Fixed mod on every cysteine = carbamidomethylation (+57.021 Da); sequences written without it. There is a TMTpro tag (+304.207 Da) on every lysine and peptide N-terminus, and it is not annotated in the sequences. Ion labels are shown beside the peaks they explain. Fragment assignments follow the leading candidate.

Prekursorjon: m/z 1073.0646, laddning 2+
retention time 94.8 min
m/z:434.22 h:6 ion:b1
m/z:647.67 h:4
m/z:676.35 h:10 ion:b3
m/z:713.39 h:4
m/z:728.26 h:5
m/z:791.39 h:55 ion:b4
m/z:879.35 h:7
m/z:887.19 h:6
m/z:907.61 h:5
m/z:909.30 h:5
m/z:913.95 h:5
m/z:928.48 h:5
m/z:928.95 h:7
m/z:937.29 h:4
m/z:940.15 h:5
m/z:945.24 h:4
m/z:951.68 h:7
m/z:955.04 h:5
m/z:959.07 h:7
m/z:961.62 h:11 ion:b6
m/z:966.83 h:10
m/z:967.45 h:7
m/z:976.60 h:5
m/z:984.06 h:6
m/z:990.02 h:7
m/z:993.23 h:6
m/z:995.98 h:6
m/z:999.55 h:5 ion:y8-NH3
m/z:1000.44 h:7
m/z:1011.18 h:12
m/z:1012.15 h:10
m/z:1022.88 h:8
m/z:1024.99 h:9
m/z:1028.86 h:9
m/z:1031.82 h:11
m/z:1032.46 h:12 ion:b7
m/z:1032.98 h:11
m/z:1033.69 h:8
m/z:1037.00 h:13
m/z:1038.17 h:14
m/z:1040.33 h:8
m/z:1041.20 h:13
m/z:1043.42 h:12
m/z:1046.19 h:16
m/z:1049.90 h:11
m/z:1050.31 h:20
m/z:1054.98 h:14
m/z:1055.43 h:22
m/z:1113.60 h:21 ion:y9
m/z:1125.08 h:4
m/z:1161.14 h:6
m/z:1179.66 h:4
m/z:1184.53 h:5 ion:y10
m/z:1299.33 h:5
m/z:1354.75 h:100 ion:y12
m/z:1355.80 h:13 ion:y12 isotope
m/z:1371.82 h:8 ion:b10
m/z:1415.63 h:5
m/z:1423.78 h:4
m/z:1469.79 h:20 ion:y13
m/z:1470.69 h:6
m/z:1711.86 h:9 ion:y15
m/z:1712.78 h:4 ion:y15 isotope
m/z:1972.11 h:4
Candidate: ELEDGLAPELVEELER (confident)
Calculated mass: 2144.1173 Da
Explained intensity: 41%
Cleavages seen: 6 of 15
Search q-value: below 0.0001
Protein: Bacterial proteasome activator (KY5_4128, A0A291QCA9)
Protein positions: 85-100
Order taken from the database: L2-E3, G5-L6, P8-L10, V11-R16

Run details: Sample organism: Streptomyces formicae. Digestion enzyme: trypsin. The instrument in this experiment was Orbitrap Eclipse; ions were fragmented by CID. Low-resolution MS/MS; allow 0.5 m/z on fragment masses.